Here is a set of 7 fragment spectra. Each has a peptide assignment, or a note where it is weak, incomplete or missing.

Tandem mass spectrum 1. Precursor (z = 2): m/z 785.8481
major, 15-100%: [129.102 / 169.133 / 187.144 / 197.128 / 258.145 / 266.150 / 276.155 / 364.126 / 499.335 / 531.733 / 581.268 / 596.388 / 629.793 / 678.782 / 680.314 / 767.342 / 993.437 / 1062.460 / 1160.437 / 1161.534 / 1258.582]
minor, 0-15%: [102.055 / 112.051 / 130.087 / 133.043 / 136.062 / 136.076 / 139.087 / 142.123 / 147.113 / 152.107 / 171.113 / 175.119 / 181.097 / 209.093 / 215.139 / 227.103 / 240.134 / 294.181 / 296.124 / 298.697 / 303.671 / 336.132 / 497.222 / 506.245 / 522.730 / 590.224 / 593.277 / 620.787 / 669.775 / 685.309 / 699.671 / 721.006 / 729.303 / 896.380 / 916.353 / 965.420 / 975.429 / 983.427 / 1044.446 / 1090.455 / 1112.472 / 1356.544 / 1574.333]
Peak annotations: 147.113 [y1], 276.155 [y2], 506.245 [y4], 593.277 [y5], 680.314 [y6], 767.342 [y7], 896.380 [y8], 993.437 [y9], 497.222 [y9 2+], 1160.437 [y10], 1356.544 [y12], 678.782 [y12 2+], 729.303 [y13 2+], 215.139 [b2], 129.102 [y1-H2O], 130.087 [y1-NH3], 258.145 [y2-H2O], 975.429 [y9-H2O], 1062.460 [y10-H3PO4], 531.733 [y10-H3PO4 2+], 1161.534 [y11-H3PO4], 581.268 [y11-H3PO4 2+], 1258.582 [y12-H3PO4], 629.793 [y12-H3PO4 2+], 669.775 [y12-H2O 2+], 197.128 [b2-H2O], 294.181 [b3-H2O], 187.144 [a2], 209.093 [internal PE-H2O], 227.103 [internal PE], 364.126 [internal PVS(ph)], 590.224 [internal PVS(ph)PE], 102.055 [imm. E]
ID: LTPVS(ph)PESSSTEEK (very strong)
Theoretical neutral mass: 1569.6811 Da
Taxon: Homo sapiens

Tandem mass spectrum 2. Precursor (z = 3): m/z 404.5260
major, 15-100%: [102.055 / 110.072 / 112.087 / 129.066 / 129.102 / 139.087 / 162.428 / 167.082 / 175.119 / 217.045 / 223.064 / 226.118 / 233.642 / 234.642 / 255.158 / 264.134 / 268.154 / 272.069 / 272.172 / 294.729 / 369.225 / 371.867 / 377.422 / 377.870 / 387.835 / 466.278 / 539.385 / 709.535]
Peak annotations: nothing assigned
ID: none found

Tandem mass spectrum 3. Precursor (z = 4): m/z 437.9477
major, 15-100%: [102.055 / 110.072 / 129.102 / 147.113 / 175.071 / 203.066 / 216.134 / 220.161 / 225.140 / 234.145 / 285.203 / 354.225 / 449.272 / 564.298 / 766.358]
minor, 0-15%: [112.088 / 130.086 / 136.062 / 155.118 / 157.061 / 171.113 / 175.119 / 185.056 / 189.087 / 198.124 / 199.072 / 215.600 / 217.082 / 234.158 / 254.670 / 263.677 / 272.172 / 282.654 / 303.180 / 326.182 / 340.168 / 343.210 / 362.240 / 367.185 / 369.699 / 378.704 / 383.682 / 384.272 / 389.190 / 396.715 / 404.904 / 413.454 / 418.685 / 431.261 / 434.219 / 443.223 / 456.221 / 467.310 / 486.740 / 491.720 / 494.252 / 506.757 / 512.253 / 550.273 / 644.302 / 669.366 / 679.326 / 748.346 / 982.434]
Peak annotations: 147.113 [y1], 234.145 [y2], 362.240 [y3], 449.272 [y4], 225.140 [y4 2+], 564.298 [y5], 282.654 [y5 2+], 679.326 [y6], 340.168 [y6 2+], 766.358 [y7], 383.682 [y7 2+], 982.434 [y9], 491.720 [y9 2+], 285.203 [b2], 129.102 [y1-H2O], 130.086 [y1-NH3], 216.134 [y2-H2O], 431.261 [y4-H2O], 748.346 [y7-H2O], 354.225 [b3-H3PO4], 467.310 [b4-H3PO4], 234.158 [b4-H3PO4 2+], 669.366 [b6-H3PO4], 378.704 [b7-H3PO4 2+], 418.685 [b7-H2O 2+], 443.223 [b8-H3PO4 2+], 486.740 [b9-H3PO4 2+], 413.454 [parent-H3PO4 4+], 175.071 [internal SD-CO], 185.056 [internal SD-H2O], 189.087 [internal SE-CO], 199.072 [internal SE-H2O], 203.066 [internal SD], 217.082 [internal SE], 102.055 [imm. E], 112.088 [imm. R-NH3]
ID: RKS(ph)LSDSESDDSKSK (strong); RKSLS(ph)DSESDDSKSK (very weak)
These differ only in where the modification sits.
Theoretical neutral mass: 1747.7626 Da
Taxon: Homo sapiens

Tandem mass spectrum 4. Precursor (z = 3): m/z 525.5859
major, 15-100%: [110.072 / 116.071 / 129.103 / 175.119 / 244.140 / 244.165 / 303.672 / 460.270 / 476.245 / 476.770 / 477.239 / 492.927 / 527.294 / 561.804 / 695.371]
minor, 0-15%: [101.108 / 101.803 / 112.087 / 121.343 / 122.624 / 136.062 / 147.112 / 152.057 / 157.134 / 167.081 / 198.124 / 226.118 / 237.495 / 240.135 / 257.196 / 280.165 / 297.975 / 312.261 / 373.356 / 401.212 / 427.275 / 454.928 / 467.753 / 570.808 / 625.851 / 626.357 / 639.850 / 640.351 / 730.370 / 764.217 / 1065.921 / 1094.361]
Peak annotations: nothing assigned
ID: no reliable match

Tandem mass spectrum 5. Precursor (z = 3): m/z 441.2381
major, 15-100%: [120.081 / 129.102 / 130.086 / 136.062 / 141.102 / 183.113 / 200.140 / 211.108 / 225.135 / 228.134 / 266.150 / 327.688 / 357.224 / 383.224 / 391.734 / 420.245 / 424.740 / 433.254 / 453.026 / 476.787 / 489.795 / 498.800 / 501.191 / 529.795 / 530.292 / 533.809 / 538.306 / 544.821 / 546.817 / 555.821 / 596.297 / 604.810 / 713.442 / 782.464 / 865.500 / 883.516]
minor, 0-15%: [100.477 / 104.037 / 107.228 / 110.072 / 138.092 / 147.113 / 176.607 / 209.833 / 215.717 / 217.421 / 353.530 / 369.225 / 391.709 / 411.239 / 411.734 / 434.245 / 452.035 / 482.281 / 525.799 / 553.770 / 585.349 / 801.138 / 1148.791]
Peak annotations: 147.113 [y1], 138.092 [y2 2+], 713.442 [y6], 357.224 [y6 2+], 604.810 [y10 2+], 228.134 [b2], 129.102 [y1-H2O], 130.086 [y1-NH3], 782.464 [y7-H3PO4], 391.734 [y7-H3PO4 2+], 883.516 [y8-H3PO4], 498.800 [y9-H3PO4 2+], 555.821 [y10-H3PO4 2+], 596.297 [y10-NH3 2+], 211.108 [b2-NH3], 200.140 [a2]
ID: LNLTS(ph)PKRGQK (very strong)
Theoretical neutral mass: 1320.6915 Da
Taxon: Homo sapiens

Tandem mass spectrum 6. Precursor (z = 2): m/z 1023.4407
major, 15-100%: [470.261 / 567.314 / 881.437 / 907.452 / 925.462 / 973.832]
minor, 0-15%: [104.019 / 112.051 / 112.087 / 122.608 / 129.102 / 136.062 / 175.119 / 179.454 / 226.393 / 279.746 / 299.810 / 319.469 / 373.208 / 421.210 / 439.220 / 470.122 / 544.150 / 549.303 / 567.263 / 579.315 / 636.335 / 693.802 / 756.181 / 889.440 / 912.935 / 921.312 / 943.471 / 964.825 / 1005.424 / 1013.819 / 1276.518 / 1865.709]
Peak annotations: nothing assigned
ID: not identified

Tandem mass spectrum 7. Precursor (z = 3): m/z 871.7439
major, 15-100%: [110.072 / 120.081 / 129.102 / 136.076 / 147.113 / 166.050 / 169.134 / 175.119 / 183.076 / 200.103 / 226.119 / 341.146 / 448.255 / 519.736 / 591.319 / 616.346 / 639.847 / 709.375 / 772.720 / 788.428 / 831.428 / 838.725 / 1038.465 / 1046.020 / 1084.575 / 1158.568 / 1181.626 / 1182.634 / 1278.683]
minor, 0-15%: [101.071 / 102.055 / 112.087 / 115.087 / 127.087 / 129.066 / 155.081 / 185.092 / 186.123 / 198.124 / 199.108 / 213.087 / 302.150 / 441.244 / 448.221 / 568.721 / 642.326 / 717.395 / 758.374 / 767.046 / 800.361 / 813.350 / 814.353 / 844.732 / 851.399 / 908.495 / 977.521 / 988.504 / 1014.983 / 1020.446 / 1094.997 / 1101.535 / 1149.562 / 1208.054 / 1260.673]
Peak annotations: 147.113 [y1], 448.255 [y4], 616.346 [y6], 717.395 [y7], 788.428 [y8], 1084.575 [y11], 1181.626 [y12], 591.319 [y12 2+], 1278.683 [y13], 639.847 [y13 2+], 1094.997 [y21 2+], 200.103 [b2], 129.102 [y1-H2O], 1260.673 [y13-H2O], 988.504 [y20-H3PO4 2+], 1046.020 [y21-H3PO4 2+], 1158.568 [y23-H3PO4 2+], 183.076 [b2-NH3], 127.087 [internal PG-CO], 155.081 [internal PG], 198.124 [internal QP-CO], 199.108 [internal TP], 226.119 [internal QP], 302.150 [internal PGF], 341.146 [internal PQD], 101.071 [imm. Q], 110.072 [imm. H], 120.081 [imm. F], 1182.634 [y12 isotope]
ID: AQPQDS(ph)ATFAHTPPPAQATPAPGFK (very weak); AQPQDSAT(ph)FAHTPPPAQATPAPGFK (very weak); AQPQDSATFAHT(ph)PPPAQATPAPGFK (very weak)
These differ only in where the modification sits.
Taxon: Homo sapiens

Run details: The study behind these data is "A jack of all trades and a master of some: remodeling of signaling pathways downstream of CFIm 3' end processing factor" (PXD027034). The sample was prepared from Homo sapiens. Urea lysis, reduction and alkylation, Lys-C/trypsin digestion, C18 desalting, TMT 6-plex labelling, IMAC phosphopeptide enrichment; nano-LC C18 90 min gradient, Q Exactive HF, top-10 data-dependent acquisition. Instrument | Q Exactive HF.